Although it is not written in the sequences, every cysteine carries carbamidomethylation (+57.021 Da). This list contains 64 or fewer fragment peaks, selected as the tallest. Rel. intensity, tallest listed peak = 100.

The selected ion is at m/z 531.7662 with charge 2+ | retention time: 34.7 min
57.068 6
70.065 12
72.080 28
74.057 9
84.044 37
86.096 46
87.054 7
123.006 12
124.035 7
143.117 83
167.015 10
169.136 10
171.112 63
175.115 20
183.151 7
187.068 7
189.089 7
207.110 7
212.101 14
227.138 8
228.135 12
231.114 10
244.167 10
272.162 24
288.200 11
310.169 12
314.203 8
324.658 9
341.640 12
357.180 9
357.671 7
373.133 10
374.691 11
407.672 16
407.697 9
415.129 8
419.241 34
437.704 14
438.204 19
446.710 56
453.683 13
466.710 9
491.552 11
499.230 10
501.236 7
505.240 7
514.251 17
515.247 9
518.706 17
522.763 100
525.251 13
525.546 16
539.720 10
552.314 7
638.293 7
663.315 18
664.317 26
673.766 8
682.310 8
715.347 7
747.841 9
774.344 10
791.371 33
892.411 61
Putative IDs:
1. GLTQDEMLR, probability 99%
Elemental formula: C43H75N13O16S
Calculated monoisotopic mass: 1061.5175 Da
Share of listed intensity explained: 58%
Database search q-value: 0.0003
Protein match: GDSL esterase/lipase (L484_027679, W9RCN6)
Location: 25-33
Interpreted peaks: {"imm E-H2O": 84.044, "imm L/I": 86.096, "a2": 143.117, "b2": 171.112, "y1": 175.115, "a3": 244.167, "b3": 272.162, "y2": 288.200, "QDE internal": 373.133, "y3": 419.241, "y7-H2O²⁺": 437.704, "y7-NH3²⁺": 438.204, "y7²⁺": 446.710, "b5": 515.247, "precursor-H2O²⁺": 522.763, "y5": 663.315, "y6-NH3": 774.344, "y6": 791.371, "y7": 892.411}

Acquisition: Biological source: Morus alba. Conditions of this sample: material: suspension culture cells; extract: total protein, phenol extraction, tryptic digest. The enzyme used for digestion was trypsin. Instrument and fragmentation method: 6550 iFunnel Q-TOF LC/MS, CID.